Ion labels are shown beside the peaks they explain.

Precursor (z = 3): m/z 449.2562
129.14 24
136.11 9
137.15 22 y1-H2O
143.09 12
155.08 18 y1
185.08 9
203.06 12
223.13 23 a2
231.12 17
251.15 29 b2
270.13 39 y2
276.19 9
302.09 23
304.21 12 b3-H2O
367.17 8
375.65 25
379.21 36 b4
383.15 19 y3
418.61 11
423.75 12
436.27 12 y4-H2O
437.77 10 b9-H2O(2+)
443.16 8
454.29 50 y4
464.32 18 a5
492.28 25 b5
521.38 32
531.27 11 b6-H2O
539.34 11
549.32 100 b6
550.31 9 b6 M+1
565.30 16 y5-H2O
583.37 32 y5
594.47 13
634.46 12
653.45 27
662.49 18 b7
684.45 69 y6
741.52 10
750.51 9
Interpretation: HLAGLGLTEAIDK(+8) (confident)
Molecular formula: C53[13C]6H100N14[15N]2O19; Monoisotopic mass: 1344.7493 Da; Error: -1.9 ppm; Matched intensity: 66%; Cleavages seen: 10 of 12; Protein: Serpin H1 (SERPINH1, P50454); Protein positions: 320-332; Organism: Homo sapiens; Precursor neutral mass: 1344.747 Da; Order not shown by the fragments: H1-L2, A3-G4

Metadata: The sample was prepared from Homo sapiens. Sample conditions: strain: HEK293 Flp-In T-REx; material: whole cell lysate; medium: SILAC DMEM high glucose with 10% dialyzed FBS; time: 72 h after siRNA transfection; silac mix: TRABD siRNA versus non-targeting siRNA. For digestion, trypsin was used. Spectra were recorded on Orbitrap Ascend using HCD fragmentation. Fragment tolerance: 0.5 m/z.